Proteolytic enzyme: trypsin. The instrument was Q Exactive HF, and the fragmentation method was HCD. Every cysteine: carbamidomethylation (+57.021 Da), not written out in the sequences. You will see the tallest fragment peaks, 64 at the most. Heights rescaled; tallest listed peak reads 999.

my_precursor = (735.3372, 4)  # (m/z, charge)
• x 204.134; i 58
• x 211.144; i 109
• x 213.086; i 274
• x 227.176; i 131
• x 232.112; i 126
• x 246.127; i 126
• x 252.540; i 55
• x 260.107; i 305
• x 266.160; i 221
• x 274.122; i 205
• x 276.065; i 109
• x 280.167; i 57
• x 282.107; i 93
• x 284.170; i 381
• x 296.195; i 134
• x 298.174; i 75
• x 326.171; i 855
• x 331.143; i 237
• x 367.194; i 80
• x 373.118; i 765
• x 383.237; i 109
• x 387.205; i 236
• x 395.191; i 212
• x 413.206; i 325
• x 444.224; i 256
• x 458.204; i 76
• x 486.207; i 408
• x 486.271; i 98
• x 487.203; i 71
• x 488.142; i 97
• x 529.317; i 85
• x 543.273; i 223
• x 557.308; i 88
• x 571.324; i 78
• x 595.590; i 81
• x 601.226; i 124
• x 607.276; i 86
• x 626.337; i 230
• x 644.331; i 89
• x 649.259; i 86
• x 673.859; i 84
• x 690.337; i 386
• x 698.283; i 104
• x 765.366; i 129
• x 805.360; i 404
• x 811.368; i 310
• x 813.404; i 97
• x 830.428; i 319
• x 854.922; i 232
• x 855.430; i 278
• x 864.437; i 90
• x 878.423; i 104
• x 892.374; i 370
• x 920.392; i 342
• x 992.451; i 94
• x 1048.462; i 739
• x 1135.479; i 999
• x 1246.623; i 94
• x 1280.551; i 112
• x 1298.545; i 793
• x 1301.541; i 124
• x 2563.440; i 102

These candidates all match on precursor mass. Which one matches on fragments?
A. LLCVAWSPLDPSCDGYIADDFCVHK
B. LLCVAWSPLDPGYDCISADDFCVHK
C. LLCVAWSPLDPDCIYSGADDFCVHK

LLCVAWSPLDPDCIYSGADDFCVHK, listed as C. Looking at matched b and y ions, we get 13 for A, 13 for B and 16 for C.

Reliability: almost certain
Fragment assignments:
m/z 211.144: internal PL
m/z 213.086: internal DP
m/z 227.176: b2
m/z 232.112: internal CV-CO
m/z 246.127: internal LC-CO
m/z 260.107: internal CV
m/z 266.160: y2-H2O
m/z 274.122: internal LC
m/z 276.065: internal DC
m/z 280.167: internal SPL-H2O
m/z 284.170: y2
m/z 298.174: internal SPL
m/z 326.171: internal PLD
m/z 331.143: y8³⁺
m/z 373.118: internal PDC
m/z 383.237: y3
m/z 387.205: b3
m/z 444.224: internal LCVA
m/z 486.271: b4
m/z 488.142: internal DPDC
m/z 529.317: a5
m/z 543.273: y4
m/z 557.308: b5
m/z 649.259: internal PDCIY
m/z 690.337: y5
m/z 698.283: internal PLDPDC
m/z 805.360: y6
m/z 830.428: b7
m/z 892.374: y15²⁺
m/z 920.392: y7
m/z 1048.462: y9
m/z 1135.479: y10
m/z 1280.551: y11-H2O
m/z 1298.545: y11